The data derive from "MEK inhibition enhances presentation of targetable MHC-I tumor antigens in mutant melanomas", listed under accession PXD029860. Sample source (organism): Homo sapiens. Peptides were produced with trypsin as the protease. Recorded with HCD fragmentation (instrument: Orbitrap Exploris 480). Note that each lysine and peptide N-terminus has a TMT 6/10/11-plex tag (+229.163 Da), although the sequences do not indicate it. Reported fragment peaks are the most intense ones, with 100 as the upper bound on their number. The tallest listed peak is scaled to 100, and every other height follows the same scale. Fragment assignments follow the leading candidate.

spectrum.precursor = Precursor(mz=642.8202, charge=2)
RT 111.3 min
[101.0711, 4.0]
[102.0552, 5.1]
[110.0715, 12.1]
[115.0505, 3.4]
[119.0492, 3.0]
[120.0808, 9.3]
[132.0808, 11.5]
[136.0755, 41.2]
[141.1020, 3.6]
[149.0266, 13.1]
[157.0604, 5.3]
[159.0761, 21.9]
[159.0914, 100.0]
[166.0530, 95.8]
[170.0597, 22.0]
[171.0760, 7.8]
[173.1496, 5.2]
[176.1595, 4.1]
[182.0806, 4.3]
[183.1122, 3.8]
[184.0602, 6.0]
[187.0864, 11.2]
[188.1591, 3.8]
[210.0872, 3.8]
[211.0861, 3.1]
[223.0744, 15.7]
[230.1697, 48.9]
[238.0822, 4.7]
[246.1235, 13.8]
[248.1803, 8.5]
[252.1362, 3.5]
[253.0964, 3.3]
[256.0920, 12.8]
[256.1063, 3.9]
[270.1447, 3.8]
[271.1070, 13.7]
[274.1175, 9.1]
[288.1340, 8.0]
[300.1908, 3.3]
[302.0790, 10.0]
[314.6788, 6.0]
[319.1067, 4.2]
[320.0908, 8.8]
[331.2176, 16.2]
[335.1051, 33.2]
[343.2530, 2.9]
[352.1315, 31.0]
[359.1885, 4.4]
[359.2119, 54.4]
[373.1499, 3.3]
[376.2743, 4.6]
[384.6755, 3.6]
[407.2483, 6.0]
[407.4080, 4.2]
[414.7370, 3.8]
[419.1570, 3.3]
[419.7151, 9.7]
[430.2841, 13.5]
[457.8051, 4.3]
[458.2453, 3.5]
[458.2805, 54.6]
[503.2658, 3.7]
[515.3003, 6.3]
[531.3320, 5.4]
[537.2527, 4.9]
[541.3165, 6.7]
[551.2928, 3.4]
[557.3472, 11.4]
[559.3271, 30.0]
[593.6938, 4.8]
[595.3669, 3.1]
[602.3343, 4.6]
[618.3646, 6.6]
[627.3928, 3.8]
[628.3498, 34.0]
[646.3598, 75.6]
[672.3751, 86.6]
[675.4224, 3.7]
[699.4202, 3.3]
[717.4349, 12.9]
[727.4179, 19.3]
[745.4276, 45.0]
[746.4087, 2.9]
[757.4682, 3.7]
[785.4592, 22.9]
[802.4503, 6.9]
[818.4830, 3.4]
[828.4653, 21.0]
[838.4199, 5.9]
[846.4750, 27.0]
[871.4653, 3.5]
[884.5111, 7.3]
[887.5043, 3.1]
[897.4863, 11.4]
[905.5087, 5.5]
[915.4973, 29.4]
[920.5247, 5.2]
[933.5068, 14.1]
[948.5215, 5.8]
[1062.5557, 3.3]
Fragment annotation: Imm-W at 159.09; y1 at 166.05; b4 at 646.36; b2 at 458.28; b1 at 359.21; whole tag at 230.17; b5 at 745.43; b4-H2O at 628.35; y2 at 352.13; b3 at 559.33; b7-H2O at 915.50; b6 at 846.48; b6-H2O at 828.47; b5-H2O at 727.42; a1 at 331.22; b7 at 933.51; int SW-CO at 246.12; a2 at 430.28; a5 at 717.43; int SW at 274.12; y2-CH4SO at 288.13; b3-H2O at 541.32; a4 at 618.36; a7 at 905.51; a3 at 531.33; Imm-E at 102.06; int SW-H2O at 256.11; a6 at 818.48
Peptide candidates:
- EVTSVTSWM[+15.9949] [0.99]
Chemical formula: C53[13C]4H90N11[15N]O19S | Error: -0.9 ppm | Matched intensity: 56% | Bonds covered: 8 of 8 | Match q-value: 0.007 | Source protein: Sorting nexin-14 (SNX14, Q9Y5W7) | Taxon: Homo sapiens | Precursor neutral mass: 1283.626 Da